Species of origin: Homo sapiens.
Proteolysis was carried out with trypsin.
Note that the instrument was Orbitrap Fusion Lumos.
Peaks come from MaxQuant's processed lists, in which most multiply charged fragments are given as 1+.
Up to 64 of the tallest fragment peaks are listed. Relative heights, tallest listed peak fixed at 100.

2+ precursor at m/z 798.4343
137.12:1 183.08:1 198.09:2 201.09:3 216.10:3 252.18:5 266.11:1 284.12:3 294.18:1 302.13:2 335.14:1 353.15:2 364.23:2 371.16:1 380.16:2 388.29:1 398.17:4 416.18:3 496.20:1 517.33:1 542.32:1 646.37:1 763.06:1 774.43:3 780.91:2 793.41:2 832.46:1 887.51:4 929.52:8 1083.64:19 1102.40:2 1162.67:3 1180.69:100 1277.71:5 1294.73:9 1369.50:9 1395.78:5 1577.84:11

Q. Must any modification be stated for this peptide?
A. Yep: a heavy SILAC label on K12 and a heavy SILAC label on K14.

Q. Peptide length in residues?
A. 14 amino acid residues.

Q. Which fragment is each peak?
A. 137.12 -> y_1-18, 183.08 -> b_2-18, 198.09 -> TN-18 internal, 201.09 -> b_2, 216.10 -> TN internal, 252.18 -> y_2, 284.12 -> b_3-18, 294.18 -> PPV internal, 302.13 -> b_3, 388.29 -> y_3, 398.17 -> b_4-18, 416.18 -> b_4, 496.20 -> b_5-17, 517.33 -> y_4, 542.32 -> y_9^2, 646.37 -> y_5, 774.43 -> y_6, 887.51 -> y_7, 1083.64 -> y_9, 1162.67 -> y_10-18, 1180.69 -> y_10, 1277.71 -> y_11-17, 1294.73 -> y_11, 1395.78 -> y_12

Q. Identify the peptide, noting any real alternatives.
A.
  EATNPPVIQEEK[Label:13C(6)15N(2)]PK[Label:13C(6)15N(2)] | 99%

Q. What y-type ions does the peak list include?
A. y2, y3, y4, y5, y6, y7, y9, y10, y11 and y12.

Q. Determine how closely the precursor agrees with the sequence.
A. Expected m/z 798.4341; deviation +0.2 ppm.